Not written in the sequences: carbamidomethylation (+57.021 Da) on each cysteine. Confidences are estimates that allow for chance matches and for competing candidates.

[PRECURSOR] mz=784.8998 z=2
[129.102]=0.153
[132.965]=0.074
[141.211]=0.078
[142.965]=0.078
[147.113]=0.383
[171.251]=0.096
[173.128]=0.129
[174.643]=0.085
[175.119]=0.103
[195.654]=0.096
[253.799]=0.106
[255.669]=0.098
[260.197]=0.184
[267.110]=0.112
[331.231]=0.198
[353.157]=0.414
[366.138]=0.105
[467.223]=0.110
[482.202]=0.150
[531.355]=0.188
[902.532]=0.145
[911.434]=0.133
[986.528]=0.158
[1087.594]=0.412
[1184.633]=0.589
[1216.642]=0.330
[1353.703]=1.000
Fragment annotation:
147.113,y1 +K
260.197,y2 +L
331.231,y3 +A
531.355,y5 +SL
902.532,y8 +LEE
1087.594,y10 +NA
1216.642,y11 +E
1353.703,y12 +H
353.157,b3 +SQH
482.202,b4 +E
129.102,y1-H2O
267.110,internal HE
First choice: SQHENALEESLALK
Estimated confidence: 99%
Also possible: none close
Mods: none | Elemental formula: C66H109N19O25 | Theoretical neutral mass: 1567.7842 Da | Explained intensity: 64% | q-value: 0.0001 | Protein match: Golgin subfamily A member 4-like isoform X1 (LOC113492689, A0A7E5VCV9) | Location: 873-886 | Taxon: Trichoplusia ni | Observed mass: 1567.785 Da

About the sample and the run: Organisms in this study: Spodoptera frugiperda and Trichoplusia ni. Recorded for this sample: strain: High Five; material: cells; extract: tryptic peptides, high pH reversed-phase prefractionated; method: MaxQuant Andromeda peak list, HCD FTMS. Peptides were produced with trypsin as the protease. Processing: isotope clusters collapsed and converted to charge 1; other peaks left as measured.